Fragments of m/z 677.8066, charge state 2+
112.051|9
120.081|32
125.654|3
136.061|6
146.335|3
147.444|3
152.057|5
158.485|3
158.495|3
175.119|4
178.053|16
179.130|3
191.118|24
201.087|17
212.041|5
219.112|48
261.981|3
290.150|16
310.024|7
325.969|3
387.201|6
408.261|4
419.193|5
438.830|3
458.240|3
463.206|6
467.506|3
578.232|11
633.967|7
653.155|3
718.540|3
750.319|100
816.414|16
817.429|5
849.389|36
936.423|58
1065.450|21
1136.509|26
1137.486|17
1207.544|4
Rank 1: FAAESVATDC[+57.0215]QR
Certainty: secure
Competing matches: -
Modifications: carbamidomethylation on C10
Precursor error: +0.2 ppm
Intensity explained: 74%
Cleavages seen: 9 of 11
Protein's organism: Escherichia coli
Neutral mass: 1353.599 Da
Peptide ends: one end was not made by the enzyme
Residues the ladder does not order: A7-T8, C10-Q11
Assigned peaks: {"y1": 175.12, "y3": 463.21, "y4": 578.23, "y6": 750.32, "y7": 849.39, "y8": 936.42, "y9": 1065.45, "y10": 1136.51, "y11": 1207.54, "b2": 219.11, "b3": 290.15, "b4": 419.19, "a2": 191.12, "internal AE": 201.09, "imm. F": 120.08}

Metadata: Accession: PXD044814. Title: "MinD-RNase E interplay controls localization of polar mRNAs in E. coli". Sample organism: Escherichia coli. The sample: strain: chi1488 (minicell-producing); material: minicells (cell poles); extract: anti-GFP pull-down of MS2-GFP-bound RNA, on-bead tryptic digest. Protease: trypsin. Acquired on Q Exactive Plus. The peak lists were processed by MaxQuant, which moves fragments of known charge to their 1+ m/z.